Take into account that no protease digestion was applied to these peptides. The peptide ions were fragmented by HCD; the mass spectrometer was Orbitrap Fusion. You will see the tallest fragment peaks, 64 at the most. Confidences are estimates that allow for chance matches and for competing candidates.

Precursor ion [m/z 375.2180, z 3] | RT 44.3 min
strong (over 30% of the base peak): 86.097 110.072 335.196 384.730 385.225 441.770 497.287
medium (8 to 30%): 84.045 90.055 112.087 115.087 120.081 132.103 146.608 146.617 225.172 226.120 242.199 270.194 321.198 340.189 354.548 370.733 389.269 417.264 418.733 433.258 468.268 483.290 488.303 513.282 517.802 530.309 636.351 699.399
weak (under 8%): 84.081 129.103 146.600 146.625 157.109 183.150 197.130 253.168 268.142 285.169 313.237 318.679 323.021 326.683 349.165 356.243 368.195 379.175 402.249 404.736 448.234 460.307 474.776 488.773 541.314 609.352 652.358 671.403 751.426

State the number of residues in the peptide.
10 residues in total.

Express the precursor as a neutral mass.
1122.632 Da, which is the difference m/z − 1.00728 multiplied by 3.

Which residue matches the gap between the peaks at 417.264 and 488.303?
Measured gap 71.039 versus residue mass 71.037: a match to alanine (A).

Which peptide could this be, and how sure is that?
RIFAPNHVVA [0.99]

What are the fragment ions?
90.055 y1 | 636.351 y6 | 318.679 y6^2 | 270.194 b2 | 417.264 b3 | 488.303 b4 | 699.399 b6 | 418.733 b7^2 | 468.268 b8^2 | 517.802 b9^2 | 253.168 b2-NH3 | 242.199 a2 | 389.269 a3 | 460.307 a4 | 671.403 a6 | 349.165 PNH internal | 448.234 PNHV internal | 86.097 Imm-L/I | 110.072 Imm-H | 112.087 Imm-R-NH3 | 120.081 Imm-F

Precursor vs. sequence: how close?
Theory gives m/z 375.2172; the error is then +2.1 ppm.

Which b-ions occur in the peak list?
b2, b3, b4, b6, b7, b8 and b9.

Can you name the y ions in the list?
y1 and y6.

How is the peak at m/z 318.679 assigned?
Peak at m/z 318.679, assigned y6^2: the last 6 residues (PNHVVA), charge 2+.